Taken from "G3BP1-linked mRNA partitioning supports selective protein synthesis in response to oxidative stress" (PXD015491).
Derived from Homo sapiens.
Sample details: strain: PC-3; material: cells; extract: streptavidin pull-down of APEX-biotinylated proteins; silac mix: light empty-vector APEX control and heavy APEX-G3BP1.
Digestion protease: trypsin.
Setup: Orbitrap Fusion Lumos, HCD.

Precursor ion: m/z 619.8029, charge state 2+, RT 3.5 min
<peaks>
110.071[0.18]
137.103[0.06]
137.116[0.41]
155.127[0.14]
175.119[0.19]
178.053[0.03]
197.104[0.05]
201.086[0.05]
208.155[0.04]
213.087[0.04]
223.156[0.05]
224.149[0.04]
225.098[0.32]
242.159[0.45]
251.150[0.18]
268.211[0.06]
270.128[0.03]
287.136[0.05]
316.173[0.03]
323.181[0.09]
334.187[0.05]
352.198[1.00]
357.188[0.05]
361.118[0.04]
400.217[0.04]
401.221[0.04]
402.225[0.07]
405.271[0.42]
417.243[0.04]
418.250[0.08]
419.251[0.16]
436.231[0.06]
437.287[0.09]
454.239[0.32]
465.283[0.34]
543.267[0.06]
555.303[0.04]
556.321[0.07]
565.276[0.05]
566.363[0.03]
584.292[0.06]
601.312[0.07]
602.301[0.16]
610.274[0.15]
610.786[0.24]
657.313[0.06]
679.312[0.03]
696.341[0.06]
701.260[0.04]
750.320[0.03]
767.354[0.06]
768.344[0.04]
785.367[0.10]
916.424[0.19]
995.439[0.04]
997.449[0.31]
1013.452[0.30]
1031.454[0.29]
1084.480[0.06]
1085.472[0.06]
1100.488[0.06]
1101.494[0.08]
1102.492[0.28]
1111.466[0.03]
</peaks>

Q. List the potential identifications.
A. K(+8.01)ADGYNQPDSK(+8.01)
Confidence: secure
Runners-up: none close

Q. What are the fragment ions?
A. y1 = 155.127, y2 = 242.159, y3 = 357.188, y4 = 454.239, y6 = 696.341, y8 = 916.424, y9 = 1031.454, y10 = 1102.492, b2 = 208.155, b3 = 323.181, b5 = 543.267, b6 = 657.313, b7 = 785.367, b9 = 997.449, b10 = 1084.480, y1-H2O = 137.116, y2-H2O = 224.149, y4-H2O = 436.231, y5-NH3 = 565.276, y6-NH3 = 679.312, y9-H2O = 1013.452, y10-NH3 = 1085.472, b7-H2O = 767.354, b7-NH3 = 768.344, internal-PD = 213.087

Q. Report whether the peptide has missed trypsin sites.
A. It has none.